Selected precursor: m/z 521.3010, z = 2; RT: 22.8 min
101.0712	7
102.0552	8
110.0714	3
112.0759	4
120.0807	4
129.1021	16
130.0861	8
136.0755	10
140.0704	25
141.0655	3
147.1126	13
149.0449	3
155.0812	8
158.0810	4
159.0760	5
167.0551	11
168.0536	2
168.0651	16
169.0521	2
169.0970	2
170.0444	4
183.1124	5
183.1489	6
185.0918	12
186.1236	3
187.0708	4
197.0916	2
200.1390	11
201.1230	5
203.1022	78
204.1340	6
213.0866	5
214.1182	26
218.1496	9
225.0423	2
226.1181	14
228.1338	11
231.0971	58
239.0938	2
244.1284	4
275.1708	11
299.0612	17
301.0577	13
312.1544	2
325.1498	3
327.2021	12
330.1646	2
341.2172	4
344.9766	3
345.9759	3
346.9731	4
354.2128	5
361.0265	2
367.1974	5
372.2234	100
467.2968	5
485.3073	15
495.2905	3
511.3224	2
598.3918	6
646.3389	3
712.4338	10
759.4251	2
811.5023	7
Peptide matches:
* TEVNILPGAK [0.99]
Backbone bonds with an ion: 8 of 9; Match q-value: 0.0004; Taxon: Equus caballus; Residues whose order the peaks leave open: T1-E2
Assignments:
101.0712	7 <?>
102.0552	8 <Imm-E>
110.0714	3 <?>
112.0759	4 <?>
120.0807	4 <?>
129.1021	16 <y1-H2O>
130.0861	8 <y1-NH3>
136.0755	10 <?>
140.0704	25 <?>
141.0655	3 <?>
147.1126	13 <y1>
149.0449	3 <?>
155.0812	8 <PG internal>
158.0810	4 <?>
159.0760	5 <?>
167.0551	11 <?>
168.0536	2 <?>
168.0651	16 <?>
169.0521	2 <?>
169.0970	2 <?>
170.0444	4 <?>
183.1124	5 <?>
183.1489	6 <?>
185.0918	12 <?>
186.1236	3 <VN-CO internal>
187.0708	4 <?>
197.0916	2 <?>
200.1390	11 <y2-H2O>
201.1230	5 <y2-NH3>
203.1022	78 <a2>
204.1340	6 <?>
213.0866	5 <b2-H2O>
214.1182	26 <VN internal>
218.1496	9 <y2>
225.0423	2 <?>
226.1181	14 <PGA internal>
228.1338	11 <NI internal>
231.0971	58 <b2>
239.0938	2 <?>
244.1284	4 <?>
275.1708	11 <y3>
299.0612	17 <?>
301.0577	13 <?>
312.1544	2 <b3-H2O>
325.1498	3 <?>
327.2021	12 <VNI internal>
330.1646	2 <b3>
341.2172	4 <NIL internal>
344.9766	3 <?>
345.9759	3 <?>
346.9731	4 <?>
354.2128	5 <y4-H2O>
361.0265	2 <?>
367.1974	5 <?>
372.2234	100 <y4>
467.2968	5 <?>
485.3073	15 <y5>
495.2905	3 <?>
511.3224	2 <?>
598.3918	6 <y6>
646.3389	3 <?>
712.4338	10 <y7>
759.4251	2 <?>
811.5023	7 <y8>

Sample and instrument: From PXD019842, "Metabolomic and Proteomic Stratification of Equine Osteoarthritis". The material is from Equus caballus. Sample details: material: synovial fluid; extract: ProteoMiner depleted. The protease used was trypsin. What were the spectra measured on? Q Exactive.